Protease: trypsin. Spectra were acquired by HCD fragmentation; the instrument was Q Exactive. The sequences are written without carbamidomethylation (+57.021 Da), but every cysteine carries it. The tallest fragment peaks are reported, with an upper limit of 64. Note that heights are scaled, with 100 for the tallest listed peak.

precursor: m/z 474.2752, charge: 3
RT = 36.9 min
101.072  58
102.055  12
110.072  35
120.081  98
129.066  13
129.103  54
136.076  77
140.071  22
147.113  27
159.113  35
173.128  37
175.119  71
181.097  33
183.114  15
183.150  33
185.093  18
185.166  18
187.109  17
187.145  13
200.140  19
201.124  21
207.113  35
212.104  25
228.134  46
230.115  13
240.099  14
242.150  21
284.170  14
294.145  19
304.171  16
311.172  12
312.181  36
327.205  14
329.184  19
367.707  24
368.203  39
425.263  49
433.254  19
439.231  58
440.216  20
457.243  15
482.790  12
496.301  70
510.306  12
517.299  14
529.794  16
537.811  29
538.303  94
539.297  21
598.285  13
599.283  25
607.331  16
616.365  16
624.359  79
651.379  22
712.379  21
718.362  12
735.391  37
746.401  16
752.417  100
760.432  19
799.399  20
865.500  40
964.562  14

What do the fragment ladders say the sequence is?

A precursor at m/z 474.2752 with charge 3+ means a neutral mass of 1419.804 Da.

With water plus a proton (19.018) as the starting point, the y ladder from the C-terminus reads:
y1 175.119: +156.101 = R
y2 312.181: +137.062 = H
y3 425.263: +113.082 = L/I
y4 496.301: +71.038 = A
y5 624.359: +128.058 = Q
y6 752.417: +128.058 = Q
y7 865.500: +113.083 = L/I
y8 964.562: +99.062 = V
MH+ minus the last y ion: 456.25 = a gap (residues unknown)

The b ladder begins at 1.007 (a proton) and is read from the N-terminus:
b2 230.115: +229.108 = a mass that would fit Q + T
b3 329.184: +99.069 = V
b4 457.243: +128.059 = Q

Result: [229.108]VQVLQQALHR, incomplete where a mass is shown. Any L could be I.

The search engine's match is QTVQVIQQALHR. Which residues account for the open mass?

229.108: QT, 229.106 by calculation
The peptide's calculated mass is 1419.795 Da.

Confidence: 0.99
Fragment matches: 175.119 = y1 +R, 312.181 = y2 +H, 425.263 = y3 +L, 496.301 = y4 +A, 624.359 = y5 +Q, 752.417 = y6 +Q, 865.500 = y7 +I, 433.254 = y7++, 964.562 = y8 +V, 482.790 = y8++, 230.115 = b2 +QT, 329.184 = b3 +V, 457.243 = b4 +Q, 607.331 = y5-NH3, 304.171 = y5-NH3++, 735.391 = y6-NH3, 368.203 = y6-NH3++, 212.104 = b2-H2O, 311.172 = b3-H2O, 439.231 = b4-H2O, 440.216 = b4-NH3, 538.303 = b5-H2O, 651.379 = b6-H2O, 101.072 = a1, 173.128 = int. TV-CO, 183.114 = int. TV-H2O, 200.140 = int. VQ-CO, 201.124 = int. TV, 228.134 = int. VQ, 242.150 = int. IQ, 327.205 = int. VQV, 110.072 = imm(H)